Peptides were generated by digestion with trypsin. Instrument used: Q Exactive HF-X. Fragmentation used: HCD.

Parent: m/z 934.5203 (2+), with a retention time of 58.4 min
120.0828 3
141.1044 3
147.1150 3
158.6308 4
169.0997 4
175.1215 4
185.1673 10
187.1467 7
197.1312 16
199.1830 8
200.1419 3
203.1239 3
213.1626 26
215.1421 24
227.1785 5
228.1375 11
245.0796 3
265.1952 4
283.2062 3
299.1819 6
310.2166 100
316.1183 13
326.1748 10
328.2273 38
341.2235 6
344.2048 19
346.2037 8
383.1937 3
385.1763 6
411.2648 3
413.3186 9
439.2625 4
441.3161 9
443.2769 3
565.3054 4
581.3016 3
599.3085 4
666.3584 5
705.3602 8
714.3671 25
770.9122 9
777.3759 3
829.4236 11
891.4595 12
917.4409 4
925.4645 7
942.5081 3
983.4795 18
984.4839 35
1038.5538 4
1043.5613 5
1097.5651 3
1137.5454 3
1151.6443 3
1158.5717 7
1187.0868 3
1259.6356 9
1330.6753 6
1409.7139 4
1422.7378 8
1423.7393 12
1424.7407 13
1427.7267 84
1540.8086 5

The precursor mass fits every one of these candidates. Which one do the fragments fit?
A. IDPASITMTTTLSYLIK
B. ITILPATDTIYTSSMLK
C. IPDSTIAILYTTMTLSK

Candidate B.

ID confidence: almost certain
Peak identities:
  141.1044 int(PA-28)
  147.1150 y1
  169.0997 int(PA)
  187.1467 a2
  197.1312 b2-18
  199.1830 int(IL-28)
  215.1421 b2
  227.1785 int(IL)
  310.2166 b3-18
  328.2273 b3
  385.1763 int(PATD)
  413.3186 a4
  441.3161 b4
  565.3054 y5
  599.3085 int(PATDTI)
  666.3584 y6
  705.3602 y13-18^2
  714.3671 y13^2
  770.9122 y14^2
  829.4236 y7
  942.5081 y8
  1043.5613 y9
  1259.6356 y11
  1330.6753 y12
  1409.7139 y13-18
  1427.7267 y13
  1540.8086 y14